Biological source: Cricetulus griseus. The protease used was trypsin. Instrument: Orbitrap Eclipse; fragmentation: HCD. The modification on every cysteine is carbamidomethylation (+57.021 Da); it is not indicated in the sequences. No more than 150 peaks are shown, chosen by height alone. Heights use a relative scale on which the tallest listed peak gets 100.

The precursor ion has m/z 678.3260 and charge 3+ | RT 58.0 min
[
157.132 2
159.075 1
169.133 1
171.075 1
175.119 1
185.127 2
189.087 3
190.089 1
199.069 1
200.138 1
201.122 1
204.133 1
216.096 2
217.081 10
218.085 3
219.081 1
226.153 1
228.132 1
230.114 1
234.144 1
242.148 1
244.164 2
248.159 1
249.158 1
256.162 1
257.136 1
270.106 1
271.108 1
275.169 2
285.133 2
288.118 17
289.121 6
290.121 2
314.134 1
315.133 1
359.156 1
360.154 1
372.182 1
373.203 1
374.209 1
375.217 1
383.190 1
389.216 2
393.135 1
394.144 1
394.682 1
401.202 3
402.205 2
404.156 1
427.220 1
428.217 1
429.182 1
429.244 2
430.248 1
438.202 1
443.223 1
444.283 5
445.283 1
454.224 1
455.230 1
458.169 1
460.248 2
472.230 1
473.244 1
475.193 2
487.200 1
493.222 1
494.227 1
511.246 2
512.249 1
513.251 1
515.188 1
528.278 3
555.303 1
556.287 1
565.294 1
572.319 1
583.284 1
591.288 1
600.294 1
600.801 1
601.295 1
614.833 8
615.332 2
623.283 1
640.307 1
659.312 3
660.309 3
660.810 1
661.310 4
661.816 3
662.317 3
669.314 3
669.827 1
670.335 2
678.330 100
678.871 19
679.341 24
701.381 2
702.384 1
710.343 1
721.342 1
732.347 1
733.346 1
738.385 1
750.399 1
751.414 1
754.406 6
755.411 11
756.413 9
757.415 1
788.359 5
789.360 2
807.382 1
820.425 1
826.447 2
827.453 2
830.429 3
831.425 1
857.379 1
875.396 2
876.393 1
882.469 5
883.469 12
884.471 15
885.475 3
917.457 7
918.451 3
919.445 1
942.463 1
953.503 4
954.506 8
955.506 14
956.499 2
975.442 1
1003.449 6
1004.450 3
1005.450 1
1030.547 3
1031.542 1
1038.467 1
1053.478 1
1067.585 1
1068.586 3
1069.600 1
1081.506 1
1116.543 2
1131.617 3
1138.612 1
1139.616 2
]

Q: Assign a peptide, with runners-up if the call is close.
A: RELEMESQLSEEQPVTK (strong, 90%)

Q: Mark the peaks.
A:
y2	248.159
y4	444.283
y6	701.381
y7	830.429
y8	917.457
y9	1030.547
y15^3	583.284
b4	528.278
b5	659.312
b6	788.359
b6^2	394.682
b7	875.396
b7^2	438.202
b8	1003.449
b9	1116.543
y5-NH3	555.303
b4-NH3	511.246
b7-H2O	857.379
b8-H2O^2	493.222
precursor^3	678.330
y4 isotope	445.283
b4-NH3 isotope	512.249
b4-NH3 2nd isotope	513.251
y6 isotope	702.384
b6 isotope	789.360
y7 isotope	831.425
b7 isotope	876.393
b8 isotope	1004.450
b8 2nd isotope	1005.450
y9 isotope	1031.542
Further peaks fit a co-eluting peptide: SEALAGAPLDNAPK, 2+, precursor 677.35. Ions: b2 217.081, y2 244.164, b3 288.118, b4 401.202, y4 429.244, y7 754.406, y9 882.469, y10 953.503